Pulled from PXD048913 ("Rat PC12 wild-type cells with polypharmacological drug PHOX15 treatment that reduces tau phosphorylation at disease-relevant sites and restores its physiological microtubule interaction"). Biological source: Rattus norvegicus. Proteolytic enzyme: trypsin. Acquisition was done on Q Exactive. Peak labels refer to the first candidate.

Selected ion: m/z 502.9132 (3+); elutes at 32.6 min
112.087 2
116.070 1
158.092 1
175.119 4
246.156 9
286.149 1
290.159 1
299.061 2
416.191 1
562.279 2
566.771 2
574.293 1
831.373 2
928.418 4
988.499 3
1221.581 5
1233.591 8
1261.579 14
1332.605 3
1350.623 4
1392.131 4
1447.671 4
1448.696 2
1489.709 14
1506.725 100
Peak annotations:
mz,ion
175.12,y1 +R
246.16,y2 +A
574.29,y5 +AQE
831.37,y7 +PC(+57.02)
416.19,y7^2
928.42,y8 +P
1221.58,y10 +HR
1350.62,y11 +E
286.15,b2 +RE
290.16,b4^2 +HR
566.77,b9^2
1261.58,b10 +E
1332.61,b11 +A
158.09,y1-NH3
562.28,b4-NH3
1233.59,a10
1506.73,precursor
112.09,imm R-NH3
Candidate peptides:
- REHRPPC(+57.02)AQEAR - 0.90
Modified residues: carbamidomethylation on C7 | Monoisotopic mass: 1505.7270 Da | Precursor error: -6.1 ppm | Organism: Rattus norvegicus | Stretches of unproven order: H3-R4, P6-C7, A8-Q9